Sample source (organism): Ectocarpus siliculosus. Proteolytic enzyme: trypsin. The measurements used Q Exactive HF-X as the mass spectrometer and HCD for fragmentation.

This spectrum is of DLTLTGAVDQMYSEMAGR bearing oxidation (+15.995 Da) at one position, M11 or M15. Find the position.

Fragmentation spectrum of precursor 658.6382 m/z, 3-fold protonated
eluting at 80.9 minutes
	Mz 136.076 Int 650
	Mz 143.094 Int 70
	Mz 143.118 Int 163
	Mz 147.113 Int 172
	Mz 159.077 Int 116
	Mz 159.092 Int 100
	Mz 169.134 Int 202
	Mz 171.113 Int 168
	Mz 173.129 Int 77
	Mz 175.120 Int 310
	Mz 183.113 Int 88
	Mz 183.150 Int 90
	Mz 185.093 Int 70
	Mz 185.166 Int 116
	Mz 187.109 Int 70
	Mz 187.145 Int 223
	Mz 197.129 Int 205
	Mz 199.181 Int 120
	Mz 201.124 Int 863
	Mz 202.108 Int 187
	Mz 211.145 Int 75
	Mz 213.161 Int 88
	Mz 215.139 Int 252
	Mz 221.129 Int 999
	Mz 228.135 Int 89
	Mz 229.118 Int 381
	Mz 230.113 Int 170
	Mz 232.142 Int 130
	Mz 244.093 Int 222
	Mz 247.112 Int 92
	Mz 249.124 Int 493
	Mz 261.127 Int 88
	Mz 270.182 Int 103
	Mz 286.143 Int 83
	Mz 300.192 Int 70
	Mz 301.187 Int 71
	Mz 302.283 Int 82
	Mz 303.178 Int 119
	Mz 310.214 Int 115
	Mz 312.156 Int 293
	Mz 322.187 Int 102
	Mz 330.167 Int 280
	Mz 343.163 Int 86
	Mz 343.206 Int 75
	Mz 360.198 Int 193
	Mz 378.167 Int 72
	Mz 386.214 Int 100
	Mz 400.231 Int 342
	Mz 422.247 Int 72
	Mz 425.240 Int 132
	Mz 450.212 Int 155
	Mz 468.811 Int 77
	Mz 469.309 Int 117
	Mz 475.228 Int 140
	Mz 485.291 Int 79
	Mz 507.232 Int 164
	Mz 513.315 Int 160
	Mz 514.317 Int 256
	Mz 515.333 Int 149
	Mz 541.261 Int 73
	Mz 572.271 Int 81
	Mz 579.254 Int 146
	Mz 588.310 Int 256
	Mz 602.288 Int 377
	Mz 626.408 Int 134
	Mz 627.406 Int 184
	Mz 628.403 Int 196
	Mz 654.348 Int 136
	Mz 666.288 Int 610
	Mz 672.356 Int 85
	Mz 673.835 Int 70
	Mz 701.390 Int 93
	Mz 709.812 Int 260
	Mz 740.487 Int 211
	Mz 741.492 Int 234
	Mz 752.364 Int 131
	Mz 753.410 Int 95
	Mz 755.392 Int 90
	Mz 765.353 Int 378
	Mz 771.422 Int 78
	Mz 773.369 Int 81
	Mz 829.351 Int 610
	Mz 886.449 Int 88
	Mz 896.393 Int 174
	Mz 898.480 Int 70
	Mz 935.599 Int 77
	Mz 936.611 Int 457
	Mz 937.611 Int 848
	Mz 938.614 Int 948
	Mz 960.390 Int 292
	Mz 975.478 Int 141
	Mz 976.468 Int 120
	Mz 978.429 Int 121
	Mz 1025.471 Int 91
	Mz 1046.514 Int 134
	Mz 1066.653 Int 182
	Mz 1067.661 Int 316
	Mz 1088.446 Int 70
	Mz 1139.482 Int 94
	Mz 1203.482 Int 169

Judged by y4 at 450.212, y6 at 666.288 and y7 at 829.351, the fit is to M15 and not to M11. The peptide is DLTLTGAVDQMYSEM[Oxidation]AGR, with the modification on M15.

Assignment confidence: 99%
Fragment annotation: y1 = 175.120; y2 = 232.142; y3 = 303.178; y4 = 450.212; y5 = 579.254; y6 = 666.288; y7 = 829.351; y8 = 960.390; y9 = 1088.446; y10 = 1203.482; b2 = 229.118; b3 = 330.167; b7 = 672.356; b8 = 771.422; b9 = 886.449; y4-CH4SO = 386.214; y6-CH4SO = 602.288; y7-CH4SO = 765.353; y8-CH4SO = 896.393; y10-CH4SO = 1139.482; b3-H2O = 312.156; b4-H2O = 425.240; b7-H2O = 654.348; b8-H2O = 753.410; a2 = 201.124; internal-GAV = 228.135; internal-TGA = 230.113; internal-VDQ = 343.163; immonium Y = 136.076